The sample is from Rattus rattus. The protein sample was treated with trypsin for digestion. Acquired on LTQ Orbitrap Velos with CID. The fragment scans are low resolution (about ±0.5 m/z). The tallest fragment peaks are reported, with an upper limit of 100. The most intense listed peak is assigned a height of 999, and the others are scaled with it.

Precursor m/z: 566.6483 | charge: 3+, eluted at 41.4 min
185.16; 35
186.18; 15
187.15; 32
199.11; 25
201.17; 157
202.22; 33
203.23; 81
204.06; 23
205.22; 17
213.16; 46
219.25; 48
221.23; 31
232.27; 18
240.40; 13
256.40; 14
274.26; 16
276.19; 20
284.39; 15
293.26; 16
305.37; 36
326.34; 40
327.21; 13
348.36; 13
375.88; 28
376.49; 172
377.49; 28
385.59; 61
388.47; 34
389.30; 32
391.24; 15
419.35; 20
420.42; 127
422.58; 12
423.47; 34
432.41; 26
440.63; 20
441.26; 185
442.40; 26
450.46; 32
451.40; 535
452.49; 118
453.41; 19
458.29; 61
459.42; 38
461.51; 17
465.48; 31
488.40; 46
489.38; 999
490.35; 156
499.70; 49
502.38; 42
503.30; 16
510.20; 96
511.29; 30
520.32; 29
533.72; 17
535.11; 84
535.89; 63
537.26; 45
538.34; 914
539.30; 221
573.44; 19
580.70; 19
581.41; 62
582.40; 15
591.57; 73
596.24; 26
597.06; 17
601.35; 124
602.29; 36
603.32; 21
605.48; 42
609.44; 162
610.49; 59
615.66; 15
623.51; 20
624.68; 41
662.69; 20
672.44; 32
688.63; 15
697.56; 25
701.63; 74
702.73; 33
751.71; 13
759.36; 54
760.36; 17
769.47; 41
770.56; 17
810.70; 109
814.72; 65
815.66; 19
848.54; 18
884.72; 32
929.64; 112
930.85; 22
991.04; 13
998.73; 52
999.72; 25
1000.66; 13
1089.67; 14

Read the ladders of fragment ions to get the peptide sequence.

Converting the precursor at m/z 566.6483 (3+) to neutral mass gives 1696.923 Da.

y-ion series, C-terminus onward, starting at 19.018 (water plus a proton):
y1 451.40: +432.38 = K(+304.21)
y2 538.34: +86.94 = S
y3 609.44: +71.10 = A
y4 769.47: +160.03 = C(+57.02)
Whole peptide (MH+) minus the last y ion: 928.46 = a stretch that the mass alone does not identify

Series: b; read from: N-terminus; start: a proton (1.007):
b1 376.49: +375.48 = A with the terminal +304.21
b2 489.38: +112.89 = L/I
b4 701.63: +212.25 = a gap consistent with D + P, or L/I + V
b5 814.72: +113.09 = L/I
b6 929.64: +114.92 = D

Result: (+304.21)-AL[212.25 Da]LDC(+57.02)ASK(+304.21), incomplete where a mass is shown. Each L may be isoleucine.

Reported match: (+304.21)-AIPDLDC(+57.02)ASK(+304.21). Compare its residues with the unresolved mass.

212.25: PD, 212.080 by calculation
The whole peptide comes to 1696.928 Da, against 1696.923 measured.

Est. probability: 0.99
Peak labels:
| m/z | ion |
|---|---|
| 376.49 | b1 |
| 377.49 | b1 M+1 |
| 451.40 | y1 |
| 452.49 | y1 M+1 |
| 489.38 | b2 |
| 490.35 | b2 M+1 |
| 538.34 | y2 |
| 539.30 | y2 M+1 |
| 605.48 | y8^2+ |
| 609.44 | y3 |
| 610.49 | y3 M+1 |
| 701.63 | b4 |
| 702.73 | b4 M+1 |
| 769.47 | y4 |
| 770.56 | y4 M+1 |
| 814.72 | b5 |
| 815.66 | b5 M+1 |
| 929.64 | b6 |